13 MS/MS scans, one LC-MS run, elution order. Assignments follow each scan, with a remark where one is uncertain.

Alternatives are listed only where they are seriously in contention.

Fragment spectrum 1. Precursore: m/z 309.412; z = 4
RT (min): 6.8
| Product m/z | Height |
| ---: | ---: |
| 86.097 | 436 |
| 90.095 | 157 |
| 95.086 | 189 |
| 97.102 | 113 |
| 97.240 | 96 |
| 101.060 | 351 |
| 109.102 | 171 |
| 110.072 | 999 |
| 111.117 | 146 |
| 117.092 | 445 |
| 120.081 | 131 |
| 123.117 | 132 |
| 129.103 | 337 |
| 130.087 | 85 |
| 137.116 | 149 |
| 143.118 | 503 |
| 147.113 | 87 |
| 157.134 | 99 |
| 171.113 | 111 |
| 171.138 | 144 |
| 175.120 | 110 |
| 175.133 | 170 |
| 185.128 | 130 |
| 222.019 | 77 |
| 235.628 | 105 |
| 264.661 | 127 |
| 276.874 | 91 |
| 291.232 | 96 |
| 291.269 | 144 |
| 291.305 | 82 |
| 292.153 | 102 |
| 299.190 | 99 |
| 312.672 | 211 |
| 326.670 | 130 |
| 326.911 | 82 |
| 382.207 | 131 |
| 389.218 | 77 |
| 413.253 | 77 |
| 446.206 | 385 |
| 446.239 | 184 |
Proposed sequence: R(+10)GPHGHHGFGR(+10)
Certainty: 0.45
Runners-up: other 0.55
Ions assigned:
110.072 → H immonium
120.081 → F immonium
185.128 → y1
292.153 → y5++
326.670 → b6++
389.218 → y3
446.239 → y4

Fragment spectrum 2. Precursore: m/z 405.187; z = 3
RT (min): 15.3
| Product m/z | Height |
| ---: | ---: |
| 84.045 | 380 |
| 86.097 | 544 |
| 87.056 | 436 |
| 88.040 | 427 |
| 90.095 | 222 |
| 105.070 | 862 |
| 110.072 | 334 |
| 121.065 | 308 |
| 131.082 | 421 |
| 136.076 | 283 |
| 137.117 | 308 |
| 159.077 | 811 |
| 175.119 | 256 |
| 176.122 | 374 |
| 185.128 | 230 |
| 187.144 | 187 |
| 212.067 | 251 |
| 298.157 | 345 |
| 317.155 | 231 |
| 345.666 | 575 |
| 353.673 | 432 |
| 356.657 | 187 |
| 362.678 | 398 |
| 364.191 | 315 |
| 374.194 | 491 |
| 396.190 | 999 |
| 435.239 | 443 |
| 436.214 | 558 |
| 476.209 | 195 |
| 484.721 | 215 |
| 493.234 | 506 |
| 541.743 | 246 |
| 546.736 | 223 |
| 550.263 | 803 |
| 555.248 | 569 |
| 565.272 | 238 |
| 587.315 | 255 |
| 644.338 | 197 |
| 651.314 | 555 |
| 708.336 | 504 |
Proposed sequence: NNNFEEDR(+10)R(+10)
Certainty: 0.99
Runners-up: none close
Ions assigned:
84.045 → E-H2O immonium
87.056 → a1
88.040 → D immonium
176.122 → y2++
185.128 → y1
212.067 → b2-NH3
298.157 → y4++
353.673 → y5-H2O++
362.678 → y5++
436.214 → y6++
484.721 → y7-NH3++
493.234 → y7++
541.743 → y8-NH3++

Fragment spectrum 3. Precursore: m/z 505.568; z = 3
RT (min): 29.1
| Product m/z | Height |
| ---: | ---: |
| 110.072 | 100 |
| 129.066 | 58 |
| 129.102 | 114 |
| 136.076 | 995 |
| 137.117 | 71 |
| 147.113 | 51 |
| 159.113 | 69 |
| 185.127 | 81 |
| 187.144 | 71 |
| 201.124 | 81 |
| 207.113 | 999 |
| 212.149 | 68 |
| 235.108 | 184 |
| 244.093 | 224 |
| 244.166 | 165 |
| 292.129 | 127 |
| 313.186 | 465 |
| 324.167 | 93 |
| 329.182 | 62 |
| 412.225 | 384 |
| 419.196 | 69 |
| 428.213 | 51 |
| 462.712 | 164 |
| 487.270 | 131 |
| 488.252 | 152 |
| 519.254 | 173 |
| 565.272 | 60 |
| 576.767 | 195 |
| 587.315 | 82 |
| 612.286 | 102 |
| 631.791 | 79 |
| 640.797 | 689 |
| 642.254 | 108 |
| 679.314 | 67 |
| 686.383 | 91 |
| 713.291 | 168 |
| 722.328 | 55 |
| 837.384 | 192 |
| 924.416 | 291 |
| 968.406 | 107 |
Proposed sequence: AYGADLSGTNHDQR(+10)
Certainty: 0.99
Runners-up: none close
Ions assigned:
110.072 → H immonium
129.066 → int GA
136.076 → Y immonium
185.127 → y1
201.124 → int LS
207.113 → a2
235.108 → b2
244.093 → int DQ
292.129 → b3
313.186 → y2
419.196 → y7++
428.213 → y3
462.712 → y8++
519.254 → y9++
565.272 → y4
576.767 → y10++
612.286 → y11++
631.791 → y12-H2O++
640.797 → y12++
679.314 → y5
722.328 → y13++
837.384 → y7
924.416 → y8

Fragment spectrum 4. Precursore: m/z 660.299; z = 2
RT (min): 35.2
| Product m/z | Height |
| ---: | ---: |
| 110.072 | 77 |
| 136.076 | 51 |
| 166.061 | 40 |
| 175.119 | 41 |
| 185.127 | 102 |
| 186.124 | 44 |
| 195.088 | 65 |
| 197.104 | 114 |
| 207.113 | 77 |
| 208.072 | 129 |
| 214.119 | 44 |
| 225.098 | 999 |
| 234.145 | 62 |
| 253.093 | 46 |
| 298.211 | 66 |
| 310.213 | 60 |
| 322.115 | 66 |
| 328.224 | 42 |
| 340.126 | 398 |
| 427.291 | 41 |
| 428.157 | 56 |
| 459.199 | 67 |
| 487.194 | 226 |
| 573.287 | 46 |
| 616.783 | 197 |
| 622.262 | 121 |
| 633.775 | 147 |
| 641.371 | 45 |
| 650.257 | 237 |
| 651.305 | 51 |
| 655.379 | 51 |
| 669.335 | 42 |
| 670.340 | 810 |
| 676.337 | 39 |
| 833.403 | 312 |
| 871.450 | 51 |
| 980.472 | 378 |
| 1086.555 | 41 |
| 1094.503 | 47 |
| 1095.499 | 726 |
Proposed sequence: SHDFYPGTTER(+10)
Certainty: 0.99
Runners-up: none close
Ions assigned:
110.072 → H immonium
136.076 → Y immonium
185.127 → y1
197.104 → a2
225.098 → b2
253.093 → int HD
322.115 → b3-H2O
340.126 → b3
459.199 → a4
487.194 → b4
573.287 → y5
616.783 → y10++
622.262 → a5
650.257 → b5
670.340 → y6
833.403 → y7
980.472 → y8
1095.499 → y9

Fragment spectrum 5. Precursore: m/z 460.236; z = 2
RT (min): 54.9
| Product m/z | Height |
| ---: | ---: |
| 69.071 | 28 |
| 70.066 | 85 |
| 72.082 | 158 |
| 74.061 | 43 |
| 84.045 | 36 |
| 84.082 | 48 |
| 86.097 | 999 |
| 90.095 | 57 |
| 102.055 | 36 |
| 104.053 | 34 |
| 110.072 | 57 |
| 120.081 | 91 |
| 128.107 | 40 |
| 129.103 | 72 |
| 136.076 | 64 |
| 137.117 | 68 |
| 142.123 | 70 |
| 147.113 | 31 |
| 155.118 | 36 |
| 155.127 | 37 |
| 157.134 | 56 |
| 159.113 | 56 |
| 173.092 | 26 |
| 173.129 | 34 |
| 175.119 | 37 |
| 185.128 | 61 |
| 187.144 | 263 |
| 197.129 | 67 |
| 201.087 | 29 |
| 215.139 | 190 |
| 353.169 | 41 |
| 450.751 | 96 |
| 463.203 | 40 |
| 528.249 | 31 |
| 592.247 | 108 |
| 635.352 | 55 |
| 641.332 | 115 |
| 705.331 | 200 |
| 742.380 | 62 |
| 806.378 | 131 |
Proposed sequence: ITLEM(ox)MR(+10)
Certainty: 0.55
Runners-up: ITLEMM(ox)R(+10) 0.40
The doubt is over which residue is modified.
Ions assigned (first sequence):
74.061 → T immonium
84.045 → E-H2O immonium
86.097 → L/I immonium
102.055 → E immonium
104.053 → M immonium
185.128 → y1
187.144 → a2
197.129 → b2-H2O
215.139 → b2
353.169 → y5++
463.203 → y3
528.249 → y4-CH4SO
592.247 → y4
641.332 → y5-CH4SO
705.331 → y5
742.380 → y6-CH4SO
806.378 → y6

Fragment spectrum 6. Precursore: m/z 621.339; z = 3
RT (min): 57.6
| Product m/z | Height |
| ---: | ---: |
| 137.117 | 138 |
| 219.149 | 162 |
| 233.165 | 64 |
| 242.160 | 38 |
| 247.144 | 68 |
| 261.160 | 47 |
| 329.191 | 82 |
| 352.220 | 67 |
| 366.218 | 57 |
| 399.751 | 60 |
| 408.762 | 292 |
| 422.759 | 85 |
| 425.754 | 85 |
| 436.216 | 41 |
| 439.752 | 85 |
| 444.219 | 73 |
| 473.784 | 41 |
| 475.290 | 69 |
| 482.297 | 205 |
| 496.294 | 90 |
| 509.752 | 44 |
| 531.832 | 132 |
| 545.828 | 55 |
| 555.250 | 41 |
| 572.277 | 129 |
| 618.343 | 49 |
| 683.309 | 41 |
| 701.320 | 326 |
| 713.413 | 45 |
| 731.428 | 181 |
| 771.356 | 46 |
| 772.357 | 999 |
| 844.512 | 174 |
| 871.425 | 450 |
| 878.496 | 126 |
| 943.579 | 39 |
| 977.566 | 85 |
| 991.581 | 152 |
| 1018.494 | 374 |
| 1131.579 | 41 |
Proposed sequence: K(+8)TDK(+8)EIIFVAEQDSSK(+8)
Certainty: 0.99
Runners-up: none close
Ions assigned:
137.117 → y1-H2O
219.149 → int FV-CO
233.165 → int IF-CO
242.160 → y2
247.144 → int FV
261.160 → int IF
329.191 → y3
366.218 → b6++
422.759 → b7++
436.216 → y8++
444.219 → y4
496.294 → b8++
509.752 → y9++
545.828 → b9++
555.250 → y5-NH3
572.277 → y5
618.343 → b5
683.309 → y6-H2O
701.320 → y6
713.413 → b6-H2O
731.428 → b6
772.357 → y7
844.512 → b7
871.425 → y8
991.581 → b8
1018.494 → y9
1131.579 → y10

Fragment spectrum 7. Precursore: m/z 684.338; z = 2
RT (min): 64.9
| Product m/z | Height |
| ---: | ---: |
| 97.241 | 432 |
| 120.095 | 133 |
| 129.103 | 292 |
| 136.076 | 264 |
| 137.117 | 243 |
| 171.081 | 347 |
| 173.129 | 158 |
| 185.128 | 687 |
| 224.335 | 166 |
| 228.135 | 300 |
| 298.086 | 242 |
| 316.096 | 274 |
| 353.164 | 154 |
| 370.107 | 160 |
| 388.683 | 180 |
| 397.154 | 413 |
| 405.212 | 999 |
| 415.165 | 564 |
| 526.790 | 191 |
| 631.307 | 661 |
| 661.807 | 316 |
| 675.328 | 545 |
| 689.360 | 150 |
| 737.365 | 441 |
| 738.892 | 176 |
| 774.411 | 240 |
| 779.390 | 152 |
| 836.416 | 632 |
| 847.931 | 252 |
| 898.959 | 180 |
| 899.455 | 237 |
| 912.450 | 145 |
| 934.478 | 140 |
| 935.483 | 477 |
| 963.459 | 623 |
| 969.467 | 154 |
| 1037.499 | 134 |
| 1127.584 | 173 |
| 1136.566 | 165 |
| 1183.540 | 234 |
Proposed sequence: C(nem)SVVGR(+10)PEYGR(+10)
Certainty: 0.99
Runners-up: none close
Ions assigned:
136.076 → Y immonium
185.128 → y1
298.086 → b2-H2O
316.096 → b2
397.154 → b3-H2O
405.212 → y3
415.165 → b3
526.790 → y9++
631.307 → y5
675.328 → p-H2O++
737.365 → b6
963.459 → b8
1183.540 → b10

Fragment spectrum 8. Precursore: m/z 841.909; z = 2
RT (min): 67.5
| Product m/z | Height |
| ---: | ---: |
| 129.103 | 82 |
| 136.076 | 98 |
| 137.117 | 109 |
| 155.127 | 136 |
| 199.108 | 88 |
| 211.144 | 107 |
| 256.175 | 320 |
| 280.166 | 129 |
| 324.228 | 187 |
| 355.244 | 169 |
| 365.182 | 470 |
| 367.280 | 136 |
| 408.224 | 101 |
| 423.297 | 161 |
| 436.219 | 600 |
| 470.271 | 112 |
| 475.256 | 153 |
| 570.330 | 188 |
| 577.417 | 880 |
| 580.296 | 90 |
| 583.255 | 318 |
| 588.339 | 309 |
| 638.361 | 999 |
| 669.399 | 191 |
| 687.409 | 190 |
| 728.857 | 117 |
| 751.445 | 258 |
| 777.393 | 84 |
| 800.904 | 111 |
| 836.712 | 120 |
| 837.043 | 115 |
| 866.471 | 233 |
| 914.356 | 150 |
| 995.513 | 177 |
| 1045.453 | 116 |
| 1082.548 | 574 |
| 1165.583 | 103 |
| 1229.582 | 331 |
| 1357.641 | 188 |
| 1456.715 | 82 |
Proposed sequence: EPVGAM(ox)SEDLPADVTK(+8)
Certainty: 0.99
Runners-up: none close
Ions assigned:
137.117 → y1-H2O
155.127 → y1
199.108 → a2
211.144 → int LP
256.175 → y2
355.244 → y3
365.182 → b4-H2O
436.219 → b5-H2O
470.271 → y4
583.255 → b6-H2O
638.361 → y6
728.857 → y14++
751.445 → y7
777.393 → y15++
866.471 → y8
914.356 → b9-H2O
995.513 → y9
1045.453 → b10
1082.548 → y10
1165.583 → y11-CH4SO
1229.582 → y11
1357.641 → y13
1456.715 → y14

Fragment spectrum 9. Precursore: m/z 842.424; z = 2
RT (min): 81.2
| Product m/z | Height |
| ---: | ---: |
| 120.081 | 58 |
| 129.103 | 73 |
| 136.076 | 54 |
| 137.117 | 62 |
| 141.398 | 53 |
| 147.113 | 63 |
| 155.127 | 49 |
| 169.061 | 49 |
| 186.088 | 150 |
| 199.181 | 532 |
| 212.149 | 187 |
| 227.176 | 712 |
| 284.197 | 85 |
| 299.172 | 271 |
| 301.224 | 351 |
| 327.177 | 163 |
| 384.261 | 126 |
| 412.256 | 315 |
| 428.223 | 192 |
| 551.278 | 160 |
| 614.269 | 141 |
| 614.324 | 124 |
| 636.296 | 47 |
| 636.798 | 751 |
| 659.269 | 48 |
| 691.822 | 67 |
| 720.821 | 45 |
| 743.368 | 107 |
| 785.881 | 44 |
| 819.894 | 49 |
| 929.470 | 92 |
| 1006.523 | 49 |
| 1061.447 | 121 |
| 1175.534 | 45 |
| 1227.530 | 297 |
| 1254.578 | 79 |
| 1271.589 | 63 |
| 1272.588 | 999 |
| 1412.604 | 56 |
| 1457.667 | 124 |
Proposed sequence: ATFYGHFVAGEDQIK with an M+1 precursor
Certainty: 0.40
Runners-up: HYTEAIKRNPDDPK 0.05; other 0.55
More than one sequence is compatible with the scan.
Ions assigned (first sequence):
120.081 → F immonium
129.103 → y1-H2O
136.076 → Y immonium
147.113 → y1
614.324 → y5-H2O
743.368 → y7-NH3
1006.523 → y9

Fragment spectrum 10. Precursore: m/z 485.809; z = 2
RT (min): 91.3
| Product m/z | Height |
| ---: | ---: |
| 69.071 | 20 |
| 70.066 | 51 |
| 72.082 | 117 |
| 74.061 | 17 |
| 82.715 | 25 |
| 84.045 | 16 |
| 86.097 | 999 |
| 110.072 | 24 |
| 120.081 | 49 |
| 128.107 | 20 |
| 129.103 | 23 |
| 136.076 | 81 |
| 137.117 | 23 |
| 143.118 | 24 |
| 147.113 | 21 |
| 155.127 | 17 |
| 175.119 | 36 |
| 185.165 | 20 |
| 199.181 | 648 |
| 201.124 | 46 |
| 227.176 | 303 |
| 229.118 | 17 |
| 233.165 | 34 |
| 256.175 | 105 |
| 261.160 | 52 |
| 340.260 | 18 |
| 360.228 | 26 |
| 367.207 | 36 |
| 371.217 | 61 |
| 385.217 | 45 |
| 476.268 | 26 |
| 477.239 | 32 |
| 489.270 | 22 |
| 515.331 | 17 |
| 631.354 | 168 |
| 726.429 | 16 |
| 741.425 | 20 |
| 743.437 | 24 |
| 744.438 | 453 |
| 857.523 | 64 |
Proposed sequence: IIIFVETK(+8)
Certainty: 0.99
Runners-up: none close
Ions assigned:
72.082 → V immonium
74.061 → T immonium
84.045 → E-H2O immonium
86.097 → L/I immonium
120.081 → F immonium
137.117 → y1-H2O
155.127 → y1
199.181 → a2
201.124 → int VE-CO
227.176 → b2
229.118 → int VE
233.165 → int IF-CO
256.175 → y2
261.160 → int IF
340.260 → b3
360.228 → int IFV
367.207 → y3-H2O
385.217 → y3
489.270 → int IFVE
631.354 → y5
726.429 → y6-H2O
744.438 → y6
857.523 → y7

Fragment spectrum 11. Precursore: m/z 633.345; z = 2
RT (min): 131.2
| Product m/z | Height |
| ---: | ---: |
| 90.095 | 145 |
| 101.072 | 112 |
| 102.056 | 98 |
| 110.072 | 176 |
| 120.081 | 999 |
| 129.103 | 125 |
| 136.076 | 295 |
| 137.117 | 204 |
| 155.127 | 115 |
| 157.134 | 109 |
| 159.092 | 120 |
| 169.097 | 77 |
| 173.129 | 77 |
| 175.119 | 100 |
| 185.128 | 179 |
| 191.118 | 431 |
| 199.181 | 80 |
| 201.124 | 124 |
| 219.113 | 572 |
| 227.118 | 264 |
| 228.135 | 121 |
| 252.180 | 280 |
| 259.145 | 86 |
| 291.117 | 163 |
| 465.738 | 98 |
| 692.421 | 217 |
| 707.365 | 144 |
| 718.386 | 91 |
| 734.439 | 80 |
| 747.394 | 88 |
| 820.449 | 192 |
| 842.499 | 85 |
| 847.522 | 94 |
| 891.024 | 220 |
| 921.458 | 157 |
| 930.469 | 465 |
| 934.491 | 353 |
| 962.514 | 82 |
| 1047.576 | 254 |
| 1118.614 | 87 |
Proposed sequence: FALNLC(nem)NLPK(+8)
Certainty: 0.99
Runners-up: none close
Ions assigned:
120.081 → F immonium
137.117 → y1-H2O
155.127 → y1
157.134 → int AL-CO
185.128 → int AL
191.118 → a2
219.113 → b2
228.135 → int LN
252.180 → y2
707.365 → y5
820.449 → y6
934.491 → y7
1047.576 → y8
1118.614 → y9

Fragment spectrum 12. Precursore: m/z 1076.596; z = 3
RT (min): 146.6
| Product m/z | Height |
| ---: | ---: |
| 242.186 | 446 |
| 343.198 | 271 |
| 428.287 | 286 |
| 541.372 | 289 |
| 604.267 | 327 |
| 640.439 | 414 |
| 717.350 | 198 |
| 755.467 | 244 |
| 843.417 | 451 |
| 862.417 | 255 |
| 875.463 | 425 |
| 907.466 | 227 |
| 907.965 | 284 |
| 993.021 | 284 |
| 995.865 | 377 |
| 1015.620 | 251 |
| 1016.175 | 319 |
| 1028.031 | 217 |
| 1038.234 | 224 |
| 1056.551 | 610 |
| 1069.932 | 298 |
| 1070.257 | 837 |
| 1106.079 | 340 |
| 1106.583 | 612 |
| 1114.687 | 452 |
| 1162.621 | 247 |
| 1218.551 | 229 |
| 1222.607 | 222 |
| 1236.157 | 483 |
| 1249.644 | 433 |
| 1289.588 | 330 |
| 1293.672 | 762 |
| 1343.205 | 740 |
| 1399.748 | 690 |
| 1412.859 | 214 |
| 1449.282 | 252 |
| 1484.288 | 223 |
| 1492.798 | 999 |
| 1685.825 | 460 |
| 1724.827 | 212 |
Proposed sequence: IKSVLVDFLVGAGIKPVSIASYNHLGNNDGK with an M+2 precursor
Certainty: 0.99
Runners-up: none close
Ions assigned:
242.186 → b2
428.287 → b4
541.372 → b5
604.267 → y6
640.439 → b6
717.350 → y7
755.467 → b7
843.417 → y16++
907.466 → y17++
907.965 → y17++ isotope
1015.620 → b9
1028.031 → y20++
1038.234 → y30+++
1056.551 → y21++
1069.932 → p-H2O+++
1070.257 → p-NH3+++
1106.079 → y22++
1106.583 → y22++ isotope
1114.687 → b10
1162.621 → y23++
1218.551 → y11
1236.157 → y24++
1289.588 → y12
1293.672 → y25++
1343.205 → y26++
1399.748 → y27++
1412.859 → b14
1449.282 → y28++
1484.288 → y29-NH3++
1492.798 → y29++
1685.825 → y16

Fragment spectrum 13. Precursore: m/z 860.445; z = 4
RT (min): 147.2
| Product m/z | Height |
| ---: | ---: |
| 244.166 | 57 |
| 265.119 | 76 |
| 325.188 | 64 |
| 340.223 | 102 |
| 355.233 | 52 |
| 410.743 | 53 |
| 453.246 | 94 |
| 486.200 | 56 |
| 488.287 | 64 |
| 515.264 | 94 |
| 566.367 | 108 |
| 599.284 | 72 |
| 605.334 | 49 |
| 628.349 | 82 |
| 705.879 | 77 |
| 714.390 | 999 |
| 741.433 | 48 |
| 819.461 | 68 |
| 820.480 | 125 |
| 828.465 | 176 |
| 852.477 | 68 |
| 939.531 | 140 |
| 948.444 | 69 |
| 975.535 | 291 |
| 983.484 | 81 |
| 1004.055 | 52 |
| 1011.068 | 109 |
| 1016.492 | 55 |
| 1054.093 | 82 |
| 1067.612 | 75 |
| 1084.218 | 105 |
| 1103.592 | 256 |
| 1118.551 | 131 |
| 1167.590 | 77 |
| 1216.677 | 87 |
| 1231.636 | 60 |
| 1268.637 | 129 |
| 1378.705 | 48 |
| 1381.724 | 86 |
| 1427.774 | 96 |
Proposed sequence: not identified

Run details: The biological material was derived from Drosophila melanogaster. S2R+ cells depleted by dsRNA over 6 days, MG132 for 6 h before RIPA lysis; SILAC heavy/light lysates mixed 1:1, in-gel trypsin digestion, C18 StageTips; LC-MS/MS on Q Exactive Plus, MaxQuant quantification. Sample conditions: strain: S2R+; material: cells; silac mix: Hakai knockdown (heavy) vs lacZ control knockdown (light), forward. Protease for the digest: trypsin. Fragment spectra were generated by HCD and measured on Q Exactive Plus.